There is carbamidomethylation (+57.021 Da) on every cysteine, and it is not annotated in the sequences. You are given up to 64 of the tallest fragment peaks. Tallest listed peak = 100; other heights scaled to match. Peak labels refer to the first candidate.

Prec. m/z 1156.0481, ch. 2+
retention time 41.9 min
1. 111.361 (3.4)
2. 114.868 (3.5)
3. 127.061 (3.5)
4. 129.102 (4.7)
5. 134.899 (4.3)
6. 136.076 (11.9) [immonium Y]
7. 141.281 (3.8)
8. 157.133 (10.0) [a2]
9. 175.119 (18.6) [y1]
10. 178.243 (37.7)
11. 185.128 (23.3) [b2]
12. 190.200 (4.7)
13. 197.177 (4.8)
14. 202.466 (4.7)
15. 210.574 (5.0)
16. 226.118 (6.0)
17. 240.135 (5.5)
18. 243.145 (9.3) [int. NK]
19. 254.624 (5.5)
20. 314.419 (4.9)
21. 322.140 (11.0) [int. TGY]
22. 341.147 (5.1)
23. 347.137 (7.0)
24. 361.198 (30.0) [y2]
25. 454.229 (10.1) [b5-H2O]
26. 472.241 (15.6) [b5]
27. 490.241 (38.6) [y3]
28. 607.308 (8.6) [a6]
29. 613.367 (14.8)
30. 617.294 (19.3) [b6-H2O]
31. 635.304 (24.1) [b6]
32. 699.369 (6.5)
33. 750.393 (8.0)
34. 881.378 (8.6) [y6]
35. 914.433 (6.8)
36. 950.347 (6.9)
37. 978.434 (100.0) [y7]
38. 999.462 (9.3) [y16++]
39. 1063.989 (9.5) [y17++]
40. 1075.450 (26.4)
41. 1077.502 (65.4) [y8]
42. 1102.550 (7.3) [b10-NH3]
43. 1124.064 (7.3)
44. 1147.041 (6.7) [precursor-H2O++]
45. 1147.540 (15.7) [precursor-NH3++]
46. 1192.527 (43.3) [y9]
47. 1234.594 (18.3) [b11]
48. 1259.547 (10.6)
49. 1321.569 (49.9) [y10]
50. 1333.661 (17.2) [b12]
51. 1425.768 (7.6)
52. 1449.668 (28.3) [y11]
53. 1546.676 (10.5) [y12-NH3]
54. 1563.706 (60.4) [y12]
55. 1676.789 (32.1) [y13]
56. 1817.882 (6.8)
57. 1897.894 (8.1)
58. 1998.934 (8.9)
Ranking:
1. ALETGYINKEDVPM(diox)LDEWR, very likely, 85%
Calculated mass: 2310.0838 Da | Precursor mass error: -0.9 ppm | Explained intensity: 75% | Bonds covered: 14 of 18 | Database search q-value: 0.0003 | Taxon: Prevotella intermedia

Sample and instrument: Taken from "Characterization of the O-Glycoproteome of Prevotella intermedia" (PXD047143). Organism of origin: Prevotella intermedia ATCC 25611 = DSM 20706. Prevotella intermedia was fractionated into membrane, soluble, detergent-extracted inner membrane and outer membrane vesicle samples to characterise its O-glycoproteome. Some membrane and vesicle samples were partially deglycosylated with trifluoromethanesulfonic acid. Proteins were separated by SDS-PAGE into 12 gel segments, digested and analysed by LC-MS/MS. Sample details: strain: ATCC 25611. Peptides were produced with trypsin as the protease. For these measurements the instrument was Orbitrap Fusion Lumos and fragmentation was done by HCD.